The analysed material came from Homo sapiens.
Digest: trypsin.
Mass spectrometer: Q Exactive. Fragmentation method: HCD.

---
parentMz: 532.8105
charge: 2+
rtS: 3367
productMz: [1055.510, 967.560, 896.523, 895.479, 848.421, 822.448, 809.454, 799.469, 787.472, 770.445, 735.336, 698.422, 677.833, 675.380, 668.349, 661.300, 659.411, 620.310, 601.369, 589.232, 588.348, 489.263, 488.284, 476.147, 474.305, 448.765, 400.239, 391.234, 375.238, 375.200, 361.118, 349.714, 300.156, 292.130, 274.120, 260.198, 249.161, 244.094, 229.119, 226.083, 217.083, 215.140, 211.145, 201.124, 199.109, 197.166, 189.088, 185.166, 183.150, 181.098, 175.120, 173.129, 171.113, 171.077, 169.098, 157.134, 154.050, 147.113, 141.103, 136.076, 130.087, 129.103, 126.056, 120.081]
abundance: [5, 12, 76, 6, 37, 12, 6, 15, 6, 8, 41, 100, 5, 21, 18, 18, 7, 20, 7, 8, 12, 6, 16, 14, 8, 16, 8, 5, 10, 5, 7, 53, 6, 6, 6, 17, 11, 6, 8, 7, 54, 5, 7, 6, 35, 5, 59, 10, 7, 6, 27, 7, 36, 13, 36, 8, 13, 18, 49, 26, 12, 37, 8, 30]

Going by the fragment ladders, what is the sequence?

The precursor m/z of 532.8105 at charge 2+ translates to a neutral mass of 1063.606 Da.

Take water plus a proton (19.018) as the start and read the y series from the C-terminus:
y1 175.120: +156.102 = R
y3 375.200: +200.080 = a gap that may be A + E (this step gives no order)
y4 488.284: +113.084 = L/I
y5 601.369: +113.085 = L/I
y6 698.422: +97.053 = P
y7 799.469: +101.047 = T
y8 896.523: +97.054 = P
y9 967.560: +71.037 = A
Intact peptide (MH+) less the final y ion: 97.05 = P

Combined: PAPTPLL<gap 200.080>R. These steps give only the mass of each gap. I and L are not distinguished.

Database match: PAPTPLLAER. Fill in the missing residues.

AE accounts for the 200.080 gap (calc. 200.080).
Total: 1063.603 Da calculated, 1063.606 Da from the precursor.

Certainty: very strong
Peaks accounted for: 141.103 a2, 169.098 b2, 175.120 y1, 349.714 y6 2+, 375.200 y3, 391.234 y7-H2O 2+, 400.239 y7 2+, 448.765 y8 2+, 488.284 y4, 601.369 y5, 698.422 y6, 799.469 y7, 896.523 y8, 967.560 y9